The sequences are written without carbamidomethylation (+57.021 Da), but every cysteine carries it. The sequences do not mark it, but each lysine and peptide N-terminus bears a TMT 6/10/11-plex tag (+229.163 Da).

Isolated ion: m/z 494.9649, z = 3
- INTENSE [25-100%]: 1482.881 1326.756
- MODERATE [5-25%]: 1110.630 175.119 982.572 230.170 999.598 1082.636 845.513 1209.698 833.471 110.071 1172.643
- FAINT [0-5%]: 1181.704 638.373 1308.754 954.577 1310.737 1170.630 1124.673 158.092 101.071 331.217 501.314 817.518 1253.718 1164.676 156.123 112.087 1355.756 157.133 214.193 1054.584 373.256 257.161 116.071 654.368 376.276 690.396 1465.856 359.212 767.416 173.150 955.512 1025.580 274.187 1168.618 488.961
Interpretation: EKEHQVVR (near certain)
Calculated mass: 1481.8720 Da; Precursor error: +0.6 ppm; Backbone bonds with an ion: 7 of 7; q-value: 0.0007; Species: Homo sapiens; Order taken from the database: none
Annotated peaks:
* 101.071 = imm Q
* 110.071 = imm H
* 112.087 = imm R-NH3
* 158.092 = y1-NH3
* 175.119 = y1
* 230.170 = cleaved tag
* 257.161 = y2-NH3
* 274.187 = y2
* 331.217 = a1
* 359.212 = b1
* 373.256 = y3
* 488.961 = precursor-H2O+++
* 501.314 = y4
* 638.373 = y5
* 767.416 = y6
* 817.518 = a3
* 845.513 = b3
* 954.577 = a4
* 982.572 = b4
* 1082.636 = a5
* 1110.630 = b5
* 1124.673 = y7
* 1181.704 = a6
* 1209.698 = b6
* 1482.881 = precursor

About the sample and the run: Sample from Homo sapiens. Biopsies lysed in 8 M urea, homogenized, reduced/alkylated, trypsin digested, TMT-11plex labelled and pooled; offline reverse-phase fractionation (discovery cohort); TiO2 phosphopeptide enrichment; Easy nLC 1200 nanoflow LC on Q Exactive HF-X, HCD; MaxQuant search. The sample: material: esophageal biopsy; multiplexed: Barrett's esophagus, paired adjacent normal and non-Barrett's control biopsies. The protease here was trypsin. These spectra were measured on Q Exactive HF-X. Fragment m/z values are singly charged equivalents where a charge could be assigned, and as recorded otherwise.